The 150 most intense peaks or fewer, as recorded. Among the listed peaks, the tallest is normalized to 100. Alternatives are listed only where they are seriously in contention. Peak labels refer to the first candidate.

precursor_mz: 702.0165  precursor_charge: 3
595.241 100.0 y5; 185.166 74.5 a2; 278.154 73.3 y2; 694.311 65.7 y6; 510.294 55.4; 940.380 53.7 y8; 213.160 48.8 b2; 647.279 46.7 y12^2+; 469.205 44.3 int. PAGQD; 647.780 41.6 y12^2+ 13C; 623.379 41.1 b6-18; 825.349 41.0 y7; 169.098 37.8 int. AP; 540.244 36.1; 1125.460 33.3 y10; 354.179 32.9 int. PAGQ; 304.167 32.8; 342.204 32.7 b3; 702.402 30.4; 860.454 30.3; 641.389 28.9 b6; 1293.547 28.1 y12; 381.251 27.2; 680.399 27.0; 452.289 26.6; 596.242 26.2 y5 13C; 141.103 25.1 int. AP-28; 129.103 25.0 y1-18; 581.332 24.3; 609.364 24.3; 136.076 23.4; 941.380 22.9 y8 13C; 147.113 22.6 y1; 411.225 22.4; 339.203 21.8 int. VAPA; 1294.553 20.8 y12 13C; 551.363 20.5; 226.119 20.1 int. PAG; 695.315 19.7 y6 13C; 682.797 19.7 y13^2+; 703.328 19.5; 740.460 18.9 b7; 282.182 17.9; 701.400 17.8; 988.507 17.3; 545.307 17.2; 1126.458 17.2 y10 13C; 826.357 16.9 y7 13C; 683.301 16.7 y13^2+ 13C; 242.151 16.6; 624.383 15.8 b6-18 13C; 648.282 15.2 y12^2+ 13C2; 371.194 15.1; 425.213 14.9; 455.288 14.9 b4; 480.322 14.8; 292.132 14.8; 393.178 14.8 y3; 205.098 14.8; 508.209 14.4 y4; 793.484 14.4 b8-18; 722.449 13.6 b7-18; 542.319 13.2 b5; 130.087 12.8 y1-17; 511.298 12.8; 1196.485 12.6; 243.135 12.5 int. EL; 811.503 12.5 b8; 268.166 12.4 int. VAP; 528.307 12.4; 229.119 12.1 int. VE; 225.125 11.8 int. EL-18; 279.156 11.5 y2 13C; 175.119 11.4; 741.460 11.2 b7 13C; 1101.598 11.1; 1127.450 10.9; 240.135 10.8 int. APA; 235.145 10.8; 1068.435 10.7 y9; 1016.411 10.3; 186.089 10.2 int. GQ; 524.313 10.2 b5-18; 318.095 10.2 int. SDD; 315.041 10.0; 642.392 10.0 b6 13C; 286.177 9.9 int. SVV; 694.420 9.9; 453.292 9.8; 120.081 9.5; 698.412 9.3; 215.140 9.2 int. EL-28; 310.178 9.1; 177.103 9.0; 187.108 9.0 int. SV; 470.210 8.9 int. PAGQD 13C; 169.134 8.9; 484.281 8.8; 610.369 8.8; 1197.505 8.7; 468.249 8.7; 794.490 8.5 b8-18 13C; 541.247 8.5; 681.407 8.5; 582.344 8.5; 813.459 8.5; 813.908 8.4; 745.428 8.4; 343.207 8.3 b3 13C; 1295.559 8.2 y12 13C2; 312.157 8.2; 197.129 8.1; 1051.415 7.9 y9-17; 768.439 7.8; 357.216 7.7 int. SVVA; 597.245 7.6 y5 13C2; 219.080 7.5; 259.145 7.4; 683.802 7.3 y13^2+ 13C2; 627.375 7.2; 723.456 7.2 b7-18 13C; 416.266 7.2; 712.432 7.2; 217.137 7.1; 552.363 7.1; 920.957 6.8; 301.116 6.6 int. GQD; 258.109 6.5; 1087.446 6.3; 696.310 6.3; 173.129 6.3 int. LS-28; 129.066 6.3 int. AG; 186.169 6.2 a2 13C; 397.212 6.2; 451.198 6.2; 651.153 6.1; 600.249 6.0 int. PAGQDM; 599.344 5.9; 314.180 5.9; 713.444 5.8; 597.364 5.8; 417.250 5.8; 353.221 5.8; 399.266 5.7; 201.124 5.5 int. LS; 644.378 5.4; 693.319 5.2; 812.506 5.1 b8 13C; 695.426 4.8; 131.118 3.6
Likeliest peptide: LVELSVVAPAGQDMVSDDMK
Match confidence: high
Also possible: n/a
Calculated mass: 2103.0228 Da | Protein match: Mediator of RNA polymerase II transcription subunit 18 (MED18, Q9BUE0) | Position in protein: 168-187 | Organism: Homo sapiens | Order taken from the database: L1-V2, P9-A10

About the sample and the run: Sampled organism(s): Homo sapiens. Fragmentation type: HCD.